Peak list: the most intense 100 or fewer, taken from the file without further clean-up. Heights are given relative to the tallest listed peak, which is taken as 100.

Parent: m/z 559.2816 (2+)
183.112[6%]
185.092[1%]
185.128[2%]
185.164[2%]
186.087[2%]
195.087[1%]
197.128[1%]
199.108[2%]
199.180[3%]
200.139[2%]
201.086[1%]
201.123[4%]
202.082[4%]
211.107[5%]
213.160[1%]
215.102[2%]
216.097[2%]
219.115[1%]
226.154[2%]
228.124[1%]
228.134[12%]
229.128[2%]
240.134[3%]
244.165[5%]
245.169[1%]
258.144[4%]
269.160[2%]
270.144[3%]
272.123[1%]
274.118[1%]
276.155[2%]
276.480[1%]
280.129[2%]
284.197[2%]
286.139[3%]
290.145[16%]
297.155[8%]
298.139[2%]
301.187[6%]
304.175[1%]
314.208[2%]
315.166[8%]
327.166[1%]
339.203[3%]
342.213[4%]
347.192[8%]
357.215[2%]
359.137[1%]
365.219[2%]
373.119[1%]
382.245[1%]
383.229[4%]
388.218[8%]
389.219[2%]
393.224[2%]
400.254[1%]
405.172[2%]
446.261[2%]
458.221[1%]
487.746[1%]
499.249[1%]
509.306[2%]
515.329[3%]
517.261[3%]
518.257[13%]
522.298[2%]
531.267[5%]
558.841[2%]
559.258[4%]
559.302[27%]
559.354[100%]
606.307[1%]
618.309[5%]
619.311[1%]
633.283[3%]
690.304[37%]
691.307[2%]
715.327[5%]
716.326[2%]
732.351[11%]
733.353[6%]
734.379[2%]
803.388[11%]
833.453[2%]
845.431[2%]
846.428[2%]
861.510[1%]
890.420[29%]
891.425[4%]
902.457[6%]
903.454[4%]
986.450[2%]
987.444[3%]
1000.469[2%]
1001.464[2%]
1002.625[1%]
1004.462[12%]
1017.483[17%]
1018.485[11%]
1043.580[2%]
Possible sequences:
* INSLGDLDDR (probable)
Modified residues: none; Calculated monoisotopic mass: 1116.5411 Da; Precursor mass error: +6.7 ppm; Matched intensity: 37%; Observed mass: 1116.549 Da; Order not fixed by the main ion series: D9-R10
Peaks accounted for: 183.112 is internal-SL-18 | 200.139 is a2 | 201.123 is internal-SL | 202.082 is internal-NS | 211.107 is b2-17 | 228.134 is b2 | 240.134 is internal-SLG-18 | 258.144 is internal-SLG | 286.139 is internal-LGD | 290.145 is y2 | 297.155 is b3-18 | 298.139 is b3-17 | 315.166 is b3 | 405.172 is y3 | 518.257 is y4 | 633.283 is y5 | 690.304 is y6 | 691.307 is y6 isotope | 803.388 is y7 | 890.420 is y8 | 891.425 is y8 isotope | 986.450 is y9-18 | 987.444 is y9-17 | 1004.462 is y9

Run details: Origin (species): Chlorobaculum tepidum TLS. Experimental condition: material: whole cell lysate; time: 40 hours post incubation. Digestion enzyme: trypsin. Fragmentation: HCD.